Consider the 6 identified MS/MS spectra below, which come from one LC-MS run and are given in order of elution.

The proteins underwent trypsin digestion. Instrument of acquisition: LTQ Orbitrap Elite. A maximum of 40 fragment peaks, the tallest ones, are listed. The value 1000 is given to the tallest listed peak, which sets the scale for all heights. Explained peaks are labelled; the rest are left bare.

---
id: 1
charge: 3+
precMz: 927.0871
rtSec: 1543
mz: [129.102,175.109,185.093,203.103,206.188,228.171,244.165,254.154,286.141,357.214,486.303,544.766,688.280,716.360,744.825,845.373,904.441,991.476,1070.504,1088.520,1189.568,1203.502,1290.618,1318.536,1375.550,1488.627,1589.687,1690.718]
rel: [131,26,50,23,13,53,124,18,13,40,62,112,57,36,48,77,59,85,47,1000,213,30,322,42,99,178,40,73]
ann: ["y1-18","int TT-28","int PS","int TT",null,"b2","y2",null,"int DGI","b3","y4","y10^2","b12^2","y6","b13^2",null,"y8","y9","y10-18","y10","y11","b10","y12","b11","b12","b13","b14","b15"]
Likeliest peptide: VKEKEDEDDDDGITTPSSTDDNKPK via the M+1 peak
Conf.: 0.98

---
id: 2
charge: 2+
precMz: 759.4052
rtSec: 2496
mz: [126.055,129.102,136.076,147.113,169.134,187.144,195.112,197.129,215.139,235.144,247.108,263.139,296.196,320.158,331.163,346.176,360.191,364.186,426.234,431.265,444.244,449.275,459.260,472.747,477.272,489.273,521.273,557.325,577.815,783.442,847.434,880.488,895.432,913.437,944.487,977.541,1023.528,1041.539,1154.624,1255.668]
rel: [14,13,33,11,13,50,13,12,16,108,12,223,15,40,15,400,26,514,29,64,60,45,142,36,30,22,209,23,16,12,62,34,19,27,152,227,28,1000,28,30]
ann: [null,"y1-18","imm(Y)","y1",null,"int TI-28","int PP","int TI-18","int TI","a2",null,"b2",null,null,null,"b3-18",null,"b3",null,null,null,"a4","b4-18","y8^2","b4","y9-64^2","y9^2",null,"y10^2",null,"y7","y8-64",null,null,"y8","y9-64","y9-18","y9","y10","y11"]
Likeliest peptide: VYTIPPPKEQM[Oxidation]AK
Conf.: 0.95

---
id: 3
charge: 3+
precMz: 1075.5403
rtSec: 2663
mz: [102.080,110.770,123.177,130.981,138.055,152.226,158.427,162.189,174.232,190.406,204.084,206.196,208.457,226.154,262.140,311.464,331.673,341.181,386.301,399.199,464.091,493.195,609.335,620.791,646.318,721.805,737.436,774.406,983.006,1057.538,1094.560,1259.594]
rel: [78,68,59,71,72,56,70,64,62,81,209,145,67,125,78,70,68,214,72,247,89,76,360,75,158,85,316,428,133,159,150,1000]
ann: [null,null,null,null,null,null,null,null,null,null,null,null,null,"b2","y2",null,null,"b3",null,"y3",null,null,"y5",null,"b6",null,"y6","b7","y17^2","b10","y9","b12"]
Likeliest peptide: KPDTGFKPADSDPAIKENAFNQDKPIHDK via the M+1 peak
Conf.: 0.90

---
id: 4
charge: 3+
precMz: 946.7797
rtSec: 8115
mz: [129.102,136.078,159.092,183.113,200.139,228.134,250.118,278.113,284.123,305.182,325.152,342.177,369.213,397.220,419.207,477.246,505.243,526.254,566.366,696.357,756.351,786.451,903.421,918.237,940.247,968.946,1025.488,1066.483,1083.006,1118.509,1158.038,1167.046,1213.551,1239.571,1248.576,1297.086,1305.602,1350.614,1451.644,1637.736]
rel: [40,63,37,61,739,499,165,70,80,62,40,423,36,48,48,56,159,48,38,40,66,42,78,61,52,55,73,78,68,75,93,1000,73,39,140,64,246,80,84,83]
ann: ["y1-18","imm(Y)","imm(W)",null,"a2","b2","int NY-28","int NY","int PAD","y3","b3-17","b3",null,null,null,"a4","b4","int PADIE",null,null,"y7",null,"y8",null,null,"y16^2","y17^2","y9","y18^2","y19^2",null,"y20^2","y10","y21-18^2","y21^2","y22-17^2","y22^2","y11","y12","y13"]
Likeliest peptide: NINYPADIEGLWTHFYFSYSNTGK via the M+1 peak
Conf.: 0.99

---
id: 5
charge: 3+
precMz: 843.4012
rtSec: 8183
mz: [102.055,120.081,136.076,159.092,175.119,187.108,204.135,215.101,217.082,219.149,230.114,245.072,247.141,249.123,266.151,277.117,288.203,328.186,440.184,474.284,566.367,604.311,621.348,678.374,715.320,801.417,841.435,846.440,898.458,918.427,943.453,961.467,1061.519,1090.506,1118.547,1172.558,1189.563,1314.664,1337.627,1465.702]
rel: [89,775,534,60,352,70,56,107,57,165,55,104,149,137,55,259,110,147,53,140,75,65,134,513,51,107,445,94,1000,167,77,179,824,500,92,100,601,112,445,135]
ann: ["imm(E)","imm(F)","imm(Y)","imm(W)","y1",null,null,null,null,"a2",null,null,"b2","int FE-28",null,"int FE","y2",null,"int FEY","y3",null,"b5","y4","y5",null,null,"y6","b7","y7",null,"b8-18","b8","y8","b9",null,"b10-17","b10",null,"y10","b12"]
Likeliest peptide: VFNKDELDEVFEYGYGFWLR via the M+2 peak
Conf.: 0.90

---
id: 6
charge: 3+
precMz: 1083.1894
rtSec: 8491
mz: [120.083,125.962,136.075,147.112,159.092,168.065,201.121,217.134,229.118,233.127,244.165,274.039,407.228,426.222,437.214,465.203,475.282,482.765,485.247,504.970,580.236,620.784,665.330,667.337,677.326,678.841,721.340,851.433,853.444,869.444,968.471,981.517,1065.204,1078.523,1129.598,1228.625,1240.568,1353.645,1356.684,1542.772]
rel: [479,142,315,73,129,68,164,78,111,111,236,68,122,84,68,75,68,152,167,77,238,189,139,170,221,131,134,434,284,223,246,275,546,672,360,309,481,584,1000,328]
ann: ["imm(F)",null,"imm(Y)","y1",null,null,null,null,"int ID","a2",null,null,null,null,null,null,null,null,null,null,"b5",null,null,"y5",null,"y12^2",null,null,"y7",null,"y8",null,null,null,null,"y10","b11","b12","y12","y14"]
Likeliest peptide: YPGFN[Deamidated]GQFTQVIYSTSVGAFIDSVDNYKK via the M+1 peak
Conf.: 0.90